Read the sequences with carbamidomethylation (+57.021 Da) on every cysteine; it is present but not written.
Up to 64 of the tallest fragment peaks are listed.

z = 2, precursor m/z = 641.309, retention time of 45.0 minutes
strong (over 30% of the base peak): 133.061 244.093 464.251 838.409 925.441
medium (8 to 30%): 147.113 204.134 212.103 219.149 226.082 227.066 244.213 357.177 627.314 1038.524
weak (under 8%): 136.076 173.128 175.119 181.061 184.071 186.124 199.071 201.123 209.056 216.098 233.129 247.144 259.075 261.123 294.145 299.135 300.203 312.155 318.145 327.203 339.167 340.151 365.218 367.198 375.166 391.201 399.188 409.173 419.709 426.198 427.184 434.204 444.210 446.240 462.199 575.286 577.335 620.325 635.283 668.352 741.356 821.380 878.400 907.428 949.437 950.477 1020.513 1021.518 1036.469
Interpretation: DQLSPNYPYGK (confident, 99%)
Monoisotopic mass: 1280.6037 Da
Explained intensity: 76%
Observed mass: 1280.603 Da
Labelled peaks:
mz,ion
136.076,imm Y
147.113,y1
173.128,int(LS-CO)
186.124,y2-H2O
201.123,int(LS)
204.134,y2
212.103,int(PN)
216.098,a2
226.082,b2-H2O
227.066,b2-NH3
233.129,int(YP-CO)
244.093,b2
261.123,int(YP)
299.135,int(SPN)
318.145,int(PYG)
339.167,b3-H2O
340.151,b3-NH3
357.177,b3
367.198,y3
375.166,int(PNY)
419.709,y7²⁺
426.198,b4-H2O
427.184,b4-NH3
444.210,b4
446.240,y4-H2O
462.199,int(SPNY)
464.251,y4
575.286,y10-NH3²⁺
627.314,y5
635.283,int(PNYPY)
741.356,y6
821.380,y7-NH3
838.409,y7
907.428,y8-H2O
925.441,y8
1020.513,y9-H2O
1038.524,y9

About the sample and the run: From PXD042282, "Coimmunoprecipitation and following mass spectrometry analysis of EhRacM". The origin of the sample is Entamoeba histolytica HM-1:IMSS. The study asks which proteins bind the Rho small GTPase EhRacM, a negative regulator of macropinocytosis in Entamoeba histolytica. HA-tagged EhRacM and an empty HA vector (mock) were expressed in trophozoites, crosslinked, and immunoprecipitated with anti-HA. Three independent co-IP pairs were analysed by shotgun proteomics. Sample conditions: strain: HM-1:IMSS; material: trophozoites; genotype: HA-EhRacM overexpression; treatment: DSP crosslinking; medium: BIS medium; extract: anti-HA co-immunoprecipitation eluate. For digestion, trypsin was used. Instrument: Orbitrap Fusion Lumos.